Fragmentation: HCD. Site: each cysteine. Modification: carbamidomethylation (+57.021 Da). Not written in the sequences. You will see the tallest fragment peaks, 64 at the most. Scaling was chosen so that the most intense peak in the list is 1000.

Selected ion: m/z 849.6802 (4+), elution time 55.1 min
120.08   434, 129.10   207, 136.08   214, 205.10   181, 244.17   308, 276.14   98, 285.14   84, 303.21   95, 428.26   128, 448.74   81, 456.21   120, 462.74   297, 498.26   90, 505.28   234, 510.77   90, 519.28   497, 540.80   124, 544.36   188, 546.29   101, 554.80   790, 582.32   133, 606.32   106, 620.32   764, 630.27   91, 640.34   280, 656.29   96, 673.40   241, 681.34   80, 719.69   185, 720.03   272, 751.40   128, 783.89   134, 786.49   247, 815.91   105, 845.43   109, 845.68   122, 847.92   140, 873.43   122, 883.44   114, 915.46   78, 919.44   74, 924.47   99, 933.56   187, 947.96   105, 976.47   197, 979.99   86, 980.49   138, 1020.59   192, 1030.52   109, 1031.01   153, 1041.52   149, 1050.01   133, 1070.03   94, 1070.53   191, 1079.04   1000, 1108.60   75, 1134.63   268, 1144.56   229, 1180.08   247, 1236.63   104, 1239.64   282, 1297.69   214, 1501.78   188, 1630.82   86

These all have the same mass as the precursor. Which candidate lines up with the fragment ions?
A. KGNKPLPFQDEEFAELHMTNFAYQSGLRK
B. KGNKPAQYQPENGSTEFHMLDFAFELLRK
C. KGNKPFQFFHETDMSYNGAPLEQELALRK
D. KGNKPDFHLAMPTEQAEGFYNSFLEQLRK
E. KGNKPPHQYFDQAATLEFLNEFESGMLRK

KGNKPDFHLAMPTEQAEGFYNSFLEQLRK, option D. Series b and y, matched ions: 2 for A, 2 for B, 2 for C, 35 for D and 2 for E.

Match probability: 99%
Ion assignments:
m/z 120.08: immonium F
m/z 129.10: y1-H2O
m/z 136.08: immonium Y
m/z 205.10: int GF
m/z 285.14: int FH
m/z 303.21: y2
m/z 428.26: b4
m/z 456.21: int PTEQ
m/z 462.74: b8++
m/z 510.77: b9-NH3++
m/z 519.28: b9++
m/z 544.36: y4
m/z 546.29: b10-NH3++
m/z 554.80: b10++
m/z 620.32: b11++
m/z 640.34: b6
m/z 656.29: int PTEQAE
m/z 673.40: y5
m/z 681.34: int PDFHLA
m/z 719.69: y18+++
m/z 720.03: y18+++ isotope
m/z 751.40: y12++
m/z 783.89: b14++
m/z 786.49: y6
m/z 815.91: y13++
m/z 845.43: precursor-NH3++++
m/z 845.68: precursor-NH3++++ isotope
m/z 847.92: b15++
m/z 883.44: b16++
m/z 915.46: y15++
m/z 924.47: b8
m/z 933.56: y7
m/z 947.96: b17++
m/z 976.47: b18++
m/z 979.99: y16++
m/z 980.49: y16++ isotope
m/z 1020.59: y8
m/z 1030.52: y17++
m/z 1050.01: b19++
m/z 1070.03: y18-H2O++
m/z 1070.53: y18-NH3++
m/z 1079.04: y18++
m/z 1108.60: b10
m/z 1134.63: y9
m/z 1144.56: y19++
m/z 1180.08: y20++
m/z 1236.63: y21++
m/z 1239.64: b11
m/z 1297.69: y10
m/z 1501.78: y12
m/z 1630.82: y13